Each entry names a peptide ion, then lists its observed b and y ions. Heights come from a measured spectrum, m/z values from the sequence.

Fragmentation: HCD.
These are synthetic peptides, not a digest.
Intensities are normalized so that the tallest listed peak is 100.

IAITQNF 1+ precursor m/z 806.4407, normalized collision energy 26
166.086 6 y1
185.128 16 b2
280.129 28 y2
298.213 14 b3
399.260 18 b4
408.188 28 y3
509.235 37 y4
527.319 24 b5
622.320 27 y5
641.362 100 b6

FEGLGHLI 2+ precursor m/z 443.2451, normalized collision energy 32
132.102 22 y1
245.186 12 y2
277.118 66 b2
321.156 10 b6^2
334.140 27 b3
369.711 2 y7^2
382.245 27 y3
439.266 41 y4
552.350 10 y5
609.372 100 y6
641.304 12 b6
738.414 32 y7

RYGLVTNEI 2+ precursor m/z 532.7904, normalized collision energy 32
132.102 32 y1
261.145 4 y2
320.172 2 b2
345.700 3 b6^2
375.187 3 y3
377.193 5 b3
402.722 1 b7^2
467.243 13 b8^2
490.277 55 b4
589.346 100 b5
690.393 39 b6
804.436 69 b7
933.479 51 b8

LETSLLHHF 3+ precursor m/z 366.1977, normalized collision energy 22
166.086 15 y1
220.606 2 y3^2
243.134 25 b2
277.148 6 y4^2
303.145 28 y2
333.690 10 y5^2
344.182 2 b3
377.206 24 y6^2
427.730 100 y7^2
431.214 5 b4
440.204 38 y3
466.253 3 b8^2
492.251 52 y8^2
544.298 2 b5
553.288 41 y4
666.372 26 y5
753.404 31 y6
854.452 2 y7

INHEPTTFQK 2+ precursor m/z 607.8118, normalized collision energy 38
147.113 30 y1
228.134 6 b2
275.171 20 y2
365.193 54 b3
422.240 20 y3
494.236 53 b4
523.287 16 y4
551.270 5 y9^2
591.289 2 b5
624.335 9 y5
692.336 2 b6
721.388 100 y6
793.384 5 b7
850.430 17 y7
940.452 4 b8
987.489 8 y8
1101.532 1 y9

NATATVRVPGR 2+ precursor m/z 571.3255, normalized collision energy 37
175.119 100 y1
186.087 89 b2
232.140 5 y2
287.135 27 b3
292.685 5 y5^2
329.193 77 y3
342.219 11 y6^2
358.172 4 b4
392.743 9 y7^2
428.262 70 y4
459.220 8 b5
478.785 27 y9^2
514.304 20 y10^2
584.363 4 y5
683.431 8 y6
714.389 29 b7
784.479 10 y7
813.458 26 b8
855.516 12 y8
956.564 12 y9
967.532 31 b10

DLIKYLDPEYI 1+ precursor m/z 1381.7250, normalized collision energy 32
229.118 55 b2
295.165 9 y2
342.202 55 b3
470.297 18 b4
521.261 30 y4
633.361 100 b5
636.288 4 y5
746.445 46 b6
861.472 90 b7
912.435 4 y7
958.524 2 b8
1040.530 12 y8
1087.567 7 b9
1153.614 3 y9
1250.630 6 b10

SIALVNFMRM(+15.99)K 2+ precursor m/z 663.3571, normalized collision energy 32
147.113 4 y1
201.123 59 b2
272.160 100 b3
294.148 3 y2
385.245 27 b4
421.704 6 y6^2
450.249 6 y3
471.238 11 y7^2
484.313 4 b5
527.780 18 y8^2
563.299 36 y9^2
581.290 10 y4
619.841 2 y10^2
728.358 14 y5
745.424 1 b7
842.401 58 y6
941.470 45 y7
1032.566 3 b9
1054.554 16 y8
1125.591 29 y9

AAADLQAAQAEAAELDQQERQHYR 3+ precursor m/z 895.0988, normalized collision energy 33
143.081 39 b2
175.119 24 y1
214.119 14 b3
329.146 45 b4
338.182 7 y2
380.204 3 y5^2
442.230 16 b5
475.241 7 y3
570.288 10 b6
572.784 62 y8^2
603.300 10 y4
630.297 6 y9^2
641.325 6 b7
686.839 12 y10^2
712.362 3 b8
751.361 5 y11^2
759.401 9 y5
786.879 8 y12^2
822.398 23 y13^2
886.919 19 y14^2
888.443 3 y6
922.438 39 y15^2
986.467 34 y16^2
1016.502 1 y7
1021.986 77 y17^2
1040.501 2 b11
1040.998 1 b20^2
1057.504 100 y18^2
1121.533 41 y19^2
1144.561 14 y8
1178.075 15 y20^2
1235.589 10 y21^2
1259.588 1 y9
1271.107 5 y22^2

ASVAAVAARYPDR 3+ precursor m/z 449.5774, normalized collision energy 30
159.076 8 b2
175.119 15 y1
258.145 3 b3
329.182 2 b4
387.199 2 y3
389.204 1 y6^2
424.722 5 y7^2
474.257 11 y8^2
509.775 41 y9^2
545.294 100 y10^2
550.262 2 y4
594.828 42 y11^2
638.344 18 y12^2

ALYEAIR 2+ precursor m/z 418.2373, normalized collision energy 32
175.119 27 y1
185.128 18 b2
288.203 9 y2
326.177 7 y5^2
359.240 30 y3
477.234 1 b4
488.283 40 y4
651.346 100 y5
764.430 4 y6